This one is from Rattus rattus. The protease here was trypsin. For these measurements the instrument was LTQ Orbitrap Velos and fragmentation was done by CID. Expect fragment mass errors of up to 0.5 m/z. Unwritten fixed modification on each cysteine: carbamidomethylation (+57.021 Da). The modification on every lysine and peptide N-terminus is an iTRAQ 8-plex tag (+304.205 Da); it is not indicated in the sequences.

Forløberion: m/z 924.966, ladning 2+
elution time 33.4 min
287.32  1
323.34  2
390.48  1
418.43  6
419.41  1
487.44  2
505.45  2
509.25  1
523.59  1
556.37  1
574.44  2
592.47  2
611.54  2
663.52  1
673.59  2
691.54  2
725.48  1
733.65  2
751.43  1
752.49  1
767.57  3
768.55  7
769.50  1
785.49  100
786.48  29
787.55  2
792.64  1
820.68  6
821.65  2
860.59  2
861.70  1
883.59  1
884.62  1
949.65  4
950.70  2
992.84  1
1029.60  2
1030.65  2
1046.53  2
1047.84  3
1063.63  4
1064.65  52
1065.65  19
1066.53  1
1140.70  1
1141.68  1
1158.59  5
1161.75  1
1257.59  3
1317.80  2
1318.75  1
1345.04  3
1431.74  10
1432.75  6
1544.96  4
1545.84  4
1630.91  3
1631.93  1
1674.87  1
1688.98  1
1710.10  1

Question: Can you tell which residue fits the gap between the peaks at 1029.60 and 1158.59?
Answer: The gap amounts to 128.99; the matching residue is glutamate (E) at residue mass 129.04.

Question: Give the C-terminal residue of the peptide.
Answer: Arginine, symbol R.

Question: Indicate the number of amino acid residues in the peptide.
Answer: 14 residues long.

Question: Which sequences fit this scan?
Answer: LSSVEEDPGVNQDR
Confidence: 0.99

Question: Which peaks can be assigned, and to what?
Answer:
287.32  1 ?
323.34  2 ?
390.48  1 ?
418.43  6 b1
419.41  1 b1 13C
487.44  2 b2-H2O
505.45  2 ?
509.25  1 ?
523.59  1 ?
556.37  1 ?
574.44  2 ?
592.47  2 b3
611.54  2 ?
663.52  1 ?
673.59  2 ?
691.54  2 b4
725.48  1 ?
733.65  2 ?
751.43  1 ?
752.49  1 ?
767.57  3 y7-H2O
768.55  7 y7-NH3
769.50  1 y7-NH3 13C
785.49  100 y7
786.48  29 y7 13C
787.55  2 ?
792.64  1 ?
820.68  6 b5
821.65  2 b5 13C
860.59  2 ?
861.70  1 ?
883.59  1 ?
884.62  1 ?
949.65  4 b6
950.70  2 b6 13C
992.84  1 ?
1029.60  2 y9
1030.65  2 ?
1046.53  2 ?
1047.84  3 ?
1063.63  4 ?
1064.65  52 b7
1065.65  19 b7 13C
1066.53  1 ?
1140.70  1 ?
1141.68  1 ?
1158.59  5 y10
1161.75  1 ?
1257.59  3 y11
1317.80  2 b10
1318.75  1 b10 13C
1345.04  3 ?
1431.74  10 y13
1432.75  6 y13 13C
1544.96  4 ?
1545.84  4 ?
1630.91  3 ?
1631.93  1 ?
1674.87  1 b13
1688.98  1 ?
1710.10  1 ?

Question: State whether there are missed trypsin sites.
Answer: The peptide contains none.

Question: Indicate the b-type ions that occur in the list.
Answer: b1, b3, b4, b5, b6, b7, b10 and b13.

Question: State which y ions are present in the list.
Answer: y7, y9, y10, y11 and y13.

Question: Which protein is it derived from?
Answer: 3-hydroxy-3-methylglutaryl-coenzyme A reductase (Hmgcr, P51639, Rattus norvegicus), residues 382 to 395.